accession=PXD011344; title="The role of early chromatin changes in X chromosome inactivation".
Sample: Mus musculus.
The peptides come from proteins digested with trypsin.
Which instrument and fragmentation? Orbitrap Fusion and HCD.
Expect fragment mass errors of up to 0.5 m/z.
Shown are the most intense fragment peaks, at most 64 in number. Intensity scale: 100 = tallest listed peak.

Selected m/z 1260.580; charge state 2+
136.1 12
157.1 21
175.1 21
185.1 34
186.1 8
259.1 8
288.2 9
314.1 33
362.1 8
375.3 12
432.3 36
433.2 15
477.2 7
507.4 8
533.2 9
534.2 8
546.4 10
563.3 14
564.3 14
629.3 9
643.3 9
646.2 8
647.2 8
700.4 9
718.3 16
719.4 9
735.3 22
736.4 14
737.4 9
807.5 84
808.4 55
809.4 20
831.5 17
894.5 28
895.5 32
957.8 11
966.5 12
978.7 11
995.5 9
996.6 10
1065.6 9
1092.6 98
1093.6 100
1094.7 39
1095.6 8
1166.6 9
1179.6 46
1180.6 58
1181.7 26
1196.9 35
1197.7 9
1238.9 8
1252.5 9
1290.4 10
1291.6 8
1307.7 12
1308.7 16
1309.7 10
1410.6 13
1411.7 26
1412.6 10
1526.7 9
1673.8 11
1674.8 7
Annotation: 175.1: y1 +R | 288.2: y2 +L | 375.3: y3 +S | 432.3: y4 +G | 563.3: y5 +M | 807.5: y7 +PF | 894.5: y8 +S | 1092.6: y10 +PT | 1179.6: y11 +S | 1307.7: y12 +Q | 185.1: b2 +AL | 314.1: b3 +E | 477.2: b4 +Y | 564.3: b5 +S | 735.3: b7 +NG | 718.3: b7-NH3 | 831.5: b8-NH3 | 1093.6: b10-NH3 | 1411.7: b13-NH3 | 157.1: a2 or y1-H2O | 546.4: b5-H2O or y5-NH3 | 995.5: b9 or y9 | 1410.6: y13 or b13-H2O | 136.1: imm Y | 719.4: b7-NH3 13C | 808.4: y7 13C | 1094.7: b10-NH3 13C | 1412.6: b13-NH3 13C
Peptide call: ALEYSNGIFDCQSPTSPFMGSLR
Conf.: 99%
Molecular formula: C110H166N28O36S2; Calculated monoisotopic mass: 2519.1461 Da; Share of listed intensity explained: 63%; Backbone bonds with an ion: 15 of 22; From protein: Liprin-beta-1 (Ppfibp1, Q8C8U0); Position in protein: 25-47; Taxon: Mus musculus; Observed mass: 2519.145 Da